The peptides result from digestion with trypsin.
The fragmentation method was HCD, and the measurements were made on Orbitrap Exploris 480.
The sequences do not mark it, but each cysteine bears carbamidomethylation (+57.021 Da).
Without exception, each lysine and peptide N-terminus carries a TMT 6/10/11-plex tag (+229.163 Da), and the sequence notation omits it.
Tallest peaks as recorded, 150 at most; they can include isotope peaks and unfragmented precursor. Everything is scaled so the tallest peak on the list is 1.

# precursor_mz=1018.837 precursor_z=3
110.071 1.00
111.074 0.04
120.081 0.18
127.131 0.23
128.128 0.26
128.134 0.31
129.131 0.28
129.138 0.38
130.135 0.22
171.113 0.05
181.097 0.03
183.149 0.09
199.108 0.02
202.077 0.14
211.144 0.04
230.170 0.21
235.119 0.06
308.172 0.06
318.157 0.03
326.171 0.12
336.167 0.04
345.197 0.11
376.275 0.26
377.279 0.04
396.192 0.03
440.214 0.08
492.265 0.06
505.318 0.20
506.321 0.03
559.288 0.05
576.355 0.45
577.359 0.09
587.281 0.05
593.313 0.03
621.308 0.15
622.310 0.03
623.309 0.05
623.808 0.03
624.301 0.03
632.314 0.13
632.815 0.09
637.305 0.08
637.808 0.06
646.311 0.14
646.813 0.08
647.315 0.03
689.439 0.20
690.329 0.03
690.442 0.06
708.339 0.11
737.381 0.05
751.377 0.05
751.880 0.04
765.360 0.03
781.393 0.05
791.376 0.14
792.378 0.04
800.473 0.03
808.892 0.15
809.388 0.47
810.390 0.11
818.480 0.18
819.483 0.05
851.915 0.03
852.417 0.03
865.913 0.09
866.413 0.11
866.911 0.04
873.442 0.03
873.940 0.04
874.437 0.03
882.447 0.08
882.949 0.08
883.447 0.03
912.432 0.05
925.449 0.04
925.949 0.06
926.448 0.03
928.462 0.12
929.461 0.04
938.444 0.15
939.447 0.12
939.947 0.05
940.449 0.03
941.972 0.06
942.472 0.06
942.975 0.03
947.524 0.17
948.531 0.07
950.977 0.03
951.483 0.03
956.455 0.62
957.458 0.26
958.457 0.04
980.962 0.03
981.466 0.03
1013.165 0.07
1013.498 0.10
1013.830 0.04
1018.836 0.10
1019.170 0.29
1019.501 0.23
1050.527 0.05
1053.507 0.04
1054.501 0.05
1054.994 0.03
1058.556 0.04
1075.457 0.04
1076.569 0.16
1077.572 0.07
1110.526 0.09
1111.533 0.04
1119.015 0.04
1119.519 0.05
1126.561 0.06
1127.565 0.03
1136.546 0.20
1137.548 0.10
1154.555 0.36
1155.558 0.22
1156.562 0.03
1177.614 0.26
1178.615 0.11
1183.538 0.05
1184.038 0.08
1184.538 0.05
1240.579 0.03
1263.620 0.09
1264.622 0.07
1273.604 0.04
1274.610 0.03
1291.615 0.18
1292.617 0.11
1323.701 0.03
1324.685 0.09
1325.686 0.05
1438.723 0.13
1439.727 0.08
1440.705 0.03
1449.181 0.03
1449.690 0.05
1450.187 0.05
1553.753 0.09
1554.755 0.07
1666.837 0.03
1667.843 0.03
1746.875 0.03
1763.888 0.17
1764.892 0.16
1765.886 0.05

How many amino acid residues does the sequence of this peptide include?
Number of residues: 22.

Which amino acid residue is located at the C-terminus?
Lysine, K.

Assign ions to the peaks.
mz,ion
110.071,immonium H
956.455,b6
809.388,b5
576.355,y3
129.138,reporter ion
1154.555,b8
128.134,reporter ion
1019.170,parent+++ isotope
129.131,reporter ion
376.275,y1
1177.614,y8
128.128,reporter ion
957.458,b6 isotope
1019.501,parent+++ 2nd isotope
127.131,reporter ion
130.135,reporter ion
1155.558,b8 isotope
230.170,whole tag
1136.546,b8-H2O
689.439,y4
505.318,y2
1291.615,b9
120.081,immonium F
818.480,y5
947.524,y6
1763.888,y13
1764.892,y13 isotope
1076.569,y7
808.892,b12++
938.444,b6-H2O
621.308,b3
646.311,b9++
791.376,b5-H2O
1438.723,y10
939.447,b6-H2O isotope
326.171,internal PLD
928.462,a6
1292.617,b9 isotope
866.413,b13++ isotope
1178.615,y8 isotope
345.197,b1
810.390,b5 isotope
708.339,b4
1137.548,b8-H2O isotope
1018.836,parent+++
1013.498,parent-NH3+++ isotope
1263.620,a9
183.149,internal PL-CO
1324.685,y9
1553.753,y11
865.913,b13++
577.359,y3 isotope
637.305,b9-H2O++
440.214,internal PLDN
1184.038,b18++ isotope
646.813,b9++ isotope
1439.727,y10 isotope
882.447,y13++
882.949,y13++ isotope
1264.622,a9 isotope
1077.572,y7 isotope
1013.165,parent-NH3+++
1554.755,y11 isotope
948.531,y6 isotope
637.808,b9-H2O++ isotope
492.265,b2
941.972,y14-H2O++
690.442,y4 isotope
235.119,internal HP
1126.561,a8
942.472,y14-H2O++ isotope
819.483,y5 isotope
1183.538,b18++
781.393,a5
1325.686,y9 isotope
587.281,internal PLDNF
1119.519,b17++ isotope
1054.501,b16++
1184.538,b18++ 2nd isotope
1765.886,y13 2nd isotope
171.113,internal PT-CO
751.377,b11++
751.880,b11++ isotope
1119.015,b17++
211.144,internal PL
1053.507,b7
866.911,b13++ 2nd isotope
1013.830,parent-NH3+++ 2nd isotope
1058.556,y7-H2O
792.378,b5-H2O isotope
111.074,immonium H isotope
958.457,b6 2nd isotope
873.940,y13-NH3++
1273.604,b9-H2O
929.461,a6 isotope
336.167,internal PTH
377.279,y1 isotope
950.977,y14++
1666.837,y12
1156.562,b8 2nd isotope
981.466,b15-H2O++ isotope
1746.875,y13-NH3
1667.843,y12 isotope
1127.565,a8 isotope
622.310,b3 isotope
506.321,y2 isotope
181.097,internal PT-H2O
1274.610,b9-H2O isotope
1054.994,b16++ isotope
940.449,b6-H2O 2nd isotope
980.962,b15-H2O++
647.315,b9++ 2nd isotope
883.447,y13++ 2nd isotope
873.442,y13-H2O++
318.157,internal PTH-H2O
593.313,a3
951.483,y14++ isotope
942.975,y14-H2O++ 2nd isotope
874.437,y13-NH3++ isotope
690.329,b4-H2O
800.473,y5-H2O
199.108,internal PT

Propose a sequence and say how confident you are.
DFESTFPTHPLDNFTQ[+0.9840]EEIAEK, probability 0.98

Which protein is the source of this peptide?
DUF1015 domain-containing protein (EU348_21265, A0A411DT80, Chryseobacterium indologenes), residues 15 to 36.